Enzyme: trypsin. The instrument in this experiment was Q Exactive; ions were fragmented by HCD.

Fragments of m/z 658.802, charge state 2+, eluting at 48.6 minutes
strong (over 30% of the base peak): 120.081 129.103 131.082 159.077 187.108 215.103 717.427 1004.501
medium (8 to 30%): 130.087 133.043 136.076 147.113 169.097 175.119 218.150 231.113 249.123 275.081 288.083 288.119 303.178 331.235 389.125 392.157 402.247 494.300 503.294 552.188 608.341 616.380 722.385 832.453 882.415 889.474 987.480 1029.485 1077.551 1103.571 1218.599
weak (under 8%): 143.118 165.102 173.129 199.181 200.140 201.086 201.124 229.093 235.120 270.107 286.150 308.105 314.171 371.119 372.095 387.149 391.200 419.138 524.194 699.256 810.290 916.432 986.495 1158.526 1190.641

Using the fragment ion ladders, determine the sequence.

The precursor's neutral mass is 1315.589 Da, given m/z 658.802 and charge 2+.

Beginning at water plus a proton (19.018), read the y ions from the C-terminus:
y1 147.113: +128.095 = K
y2 218.150: +71.037 = A
y3 331.235: +113.085 = L/I
y4 494.300: +163.065 = Y
y5 608.341: +114.041 = N
y6 722.385: +114.044 = N
y7 882.415: +160.030 = C(+57.02)
y8 1029.485: +147.070 = F
y9 1158.526: +129.041 = E
MH+ - last y ion: 158.07 = possibly A + S, or G + T

The b series is read from the N-terminus and starts from a proton (1.007):
b2 159.077: +158.070 = possibly A + S, or G + T
b3 288.119: +129.042 = E

What the steps support is (158.070 Da)EFC(cam)NNYLAK; they leave the rest open. L = Leu or Ile.

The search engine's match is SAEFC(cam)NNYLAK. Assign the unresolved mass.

158.070: SA, 158.069 by calculation
Peptide mass: 1315.587 Da (calculated).

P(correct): 99%
Fragment ions:
* 120.081 = imm F
* 129.103 = y1-H2O
* 130.087 = y1-NH3
* 131.082 = a2
* 133.043 = imm C(cam)
* 136.076 = imm Y
* 147.113 = y1
* 159.077 = b2
* 200.140 = y2-H2O
* 201.124 = y2-NH3
* 218.150 = y2
* 270.107 = b3-H2O
* 288.119 = b3
* 331.235 = y3
* 389.125 = internal C(cam)NN
* 391.200 = internal NYL
* 392.157 = internal NNY
* 494.300 = y4
* 552.188 = internal C(cam)NNY
* 608.341 = y5
* 722.385 = y6
* 882.415 = y7
* 1029.485 = y8
* 1158.526 = y9
Apparently also in the isolation window: VDVDGDTLTVQR [z=2] - y1 175.119, b2 215.103, y2 303.178, b3 314.171, y3 402.247, y4 503.294, y5 616.380, y6 717.427, y7 832.453, y8 889.474, b9 916.432, y9 1004.501, y10 1103.571, y11 1218.599